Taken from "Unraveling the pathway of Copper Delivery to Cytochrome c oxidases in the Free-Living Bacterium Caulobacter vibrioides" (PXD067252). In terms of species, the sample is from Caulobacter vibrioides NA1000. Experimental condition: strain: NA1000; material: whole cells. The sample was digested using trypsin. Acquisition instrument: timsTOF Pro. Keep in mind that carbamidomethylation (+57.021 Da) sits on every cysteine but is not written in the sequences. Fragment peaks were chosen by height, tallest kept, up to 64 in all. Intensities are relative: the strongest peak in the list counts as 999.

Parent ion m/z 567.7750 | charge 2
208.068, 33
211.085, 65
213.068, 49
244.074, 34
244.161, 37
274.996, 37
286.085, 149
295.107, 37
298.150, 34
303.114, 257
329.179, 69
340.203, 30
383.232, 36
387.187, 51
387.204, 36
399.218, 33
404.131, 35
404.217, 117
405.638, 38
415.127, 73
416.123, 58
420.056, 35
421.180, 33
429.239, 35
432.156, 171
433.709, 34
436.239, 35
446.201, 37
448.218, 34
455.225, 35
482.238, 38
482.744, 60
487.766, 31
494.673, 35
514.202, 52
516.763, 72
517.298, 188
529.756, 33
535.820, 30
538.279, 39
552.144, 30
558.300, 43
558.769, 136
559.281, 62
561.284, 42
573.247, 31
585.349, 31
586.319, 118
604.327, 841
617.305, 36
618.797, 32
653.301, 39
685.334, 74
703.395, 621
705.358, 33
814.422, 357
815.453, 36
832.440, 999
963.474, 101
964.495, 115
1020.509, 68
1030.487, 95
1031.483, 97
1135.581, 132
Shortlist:
#1 NGMEVSLQEK 0.99
Theoretical neutral mass: 1133.5387 Da
Mass error: -2.8 ppm
Share of listed intensity explained: 68%
Precursor neutral mass: 1133.535 Da
Order taken from the database: Q8-K10
Fragment annotation:
* 286.085 = b3-17
* 303.114 = b3
* 329.179 = internal SLQ
* 387.187 = y3-17
* 404.217 = y3
* 415.127 = b4-17
* 432.156 = b4
* 482.238 = y8^2
* 514.202 = b5-17
* 517.298 = y4
* 558.769 = parent-18^2
* 586.319 = y5-18
* 604.327 = y5
* 703.395 = y6
* 814.422 = y7-18
* 832.440 = y7
* 963.474 = y8
* 1020.509 = y9